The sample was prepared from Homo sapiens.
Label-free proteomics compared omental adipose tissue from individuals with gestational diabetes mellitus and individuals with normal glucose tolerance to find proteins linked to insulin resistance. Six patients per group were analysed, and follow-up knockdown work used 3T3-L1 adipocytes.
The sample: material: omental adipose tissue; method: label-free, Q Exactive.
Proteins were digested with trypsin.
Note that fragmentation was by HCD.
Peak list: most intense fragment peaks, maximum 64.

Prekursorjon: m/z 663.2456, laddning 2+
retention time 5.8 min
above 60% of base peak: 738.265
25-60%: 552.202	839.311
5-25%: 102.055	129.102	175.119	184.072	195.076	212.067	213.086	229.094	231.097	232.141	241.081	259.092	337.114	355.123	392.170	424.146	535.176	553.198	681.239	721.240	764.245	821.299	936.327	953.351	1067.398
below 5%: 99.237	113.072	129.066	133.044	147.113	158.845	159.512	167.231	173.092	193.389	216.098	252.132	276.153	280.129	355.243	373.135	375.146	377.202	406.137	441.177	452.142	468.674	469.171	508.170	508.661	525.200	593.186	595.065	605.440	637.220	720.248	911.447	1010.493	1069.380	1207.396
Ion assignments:
ion	m/z
y1	175.12
y2	232.14
y3	392.17
y4	552.20
y5	681.24
y6	738.27
y7	839.31
y8	953.35
y9	1067.40
b2	259.09
b3	373.14
y3-NH3	375.15
y4-NH3	535.18
y6-H2O	720.25
y6-NH3	721.24
y7-H2O	821.30
y8-NH3	936.33
y9-H2O++	525.20
b2-H2O	241.08
b3-H2O	355.12
b4-H2O	469.17
a1	102.06
a2	231.10
internal NT	216.10
internal NN	229.09
Imm-C(cam)	133.04
Candidate sequences:
1. EENNTGEC[Carbamidomethyl]C[Carbamidomethyl]GR (very high, 99%)
Modifications: carbamidomethylation on C8 and carbamidomethylation on C9
Chemical formula: C47H76N18O23S2
Backbone bonds with an ion: 9 of 10
Protein's organism: Homo sapiens
Observed mass: 1324.477 Da
Order not fixed by the main ion series: none